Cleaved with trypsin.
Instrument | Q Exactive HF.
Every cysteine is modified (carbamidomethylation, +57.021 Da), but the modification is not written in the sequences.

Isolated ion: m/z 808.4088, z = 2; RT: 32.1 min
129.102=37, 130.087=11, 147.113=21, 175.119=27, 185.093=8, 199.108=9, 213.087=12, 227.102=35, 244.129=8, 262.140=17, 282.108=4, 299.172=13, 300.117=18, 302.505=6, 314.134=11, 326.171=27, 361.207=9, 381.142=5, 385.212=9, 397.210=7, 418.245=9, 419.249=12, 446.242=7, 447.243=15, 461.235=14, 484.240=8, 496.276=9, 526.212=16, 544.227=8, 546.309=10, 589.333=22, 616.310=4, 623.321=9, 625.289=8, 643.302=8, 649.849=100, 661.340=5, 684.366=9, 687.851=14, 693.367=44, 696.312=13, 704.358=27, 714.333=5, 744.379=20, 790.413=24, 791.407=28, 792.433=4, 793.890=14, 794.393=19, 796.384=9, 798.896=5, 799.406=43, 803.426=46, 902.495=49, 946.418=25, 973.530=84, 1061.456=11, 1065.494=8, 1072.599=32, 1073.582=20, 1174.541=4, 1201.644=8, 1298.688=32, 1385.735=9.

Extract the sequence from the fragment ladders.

Precursor m/z 808.4088 at 2+ works out to 1614.803 Da neutral mass.

y series (read from the C-terminus; start 19.018, water plus a proton):
y1 147.113: +128.095 = K
y2 262.140: +115.027 = D
y4 461.235: +199.095 = possibly A + Q (order not shown)
y5 589.333: +128.098 = K
y6 704.358: +115.025 = D
y7 803.426: +99.068 = V
y8 902.495: +99.069 = V
y9 973.530: +71.035 = A
y10 1072.599: +99.069 = V
y11 1201.644: +129.045 = E
y12 1298.688: +97.044 = P
y13 1385.735: +87.047 = S
Whole peptide (MH+) minus the last y ion: 230.08 = possibly E + T (order not shown)

We read the b series from the N-terminus, starting from a proton (1.007):
b 544.227: +543.220 = a stretch that the mass alone does not identify
b 643.302: +99.075 = V
b 714.333: +71.031 = A

Sequence with mass gaps: (230.08 Da)SPEVAVVDK(199.095 Da)DK.

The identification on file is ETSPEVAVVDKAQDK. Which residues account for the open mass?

ET weighs 230.090, for the gap of 230.08.
AQ weighs 199.096, for the gap of 199.095.
Its calculated mass is 1614.810 Da, and the precursor gives 1614.803.

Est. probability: 0.99
What each peak is:
  147.113 y1
  262.140 y2
  461.235 y4
  589.333 y5
  704.358 y6
  803.426 y7
  902.495 y8
  973.530 y9
  1072.599 y10
  1201.644 y11
  1298.688 y12
  649.849 y12++
  1385.735 y13
  693.367 y13++
  544.227 b5
  643.302 b6
  714.333 b7
  129.102 y1-H2O
  130.087 y1-NH3
  244.129 y2-H2O
  684.366 y13-H2O++
  213.087 b2-H2O
  300.117 b3-H2O
  526.212 b5-H2O
  625.289 b6-H2O
  696.312 b7-H2O
  799.406 prec-H2O++
  185.093 internal SP
  199.108 internal PE-CO
  227.102 internal PE
  314.134 internal SPE
  326.171 internal PEV
  397.210 internal PEVA
  496.276 internal PEVAV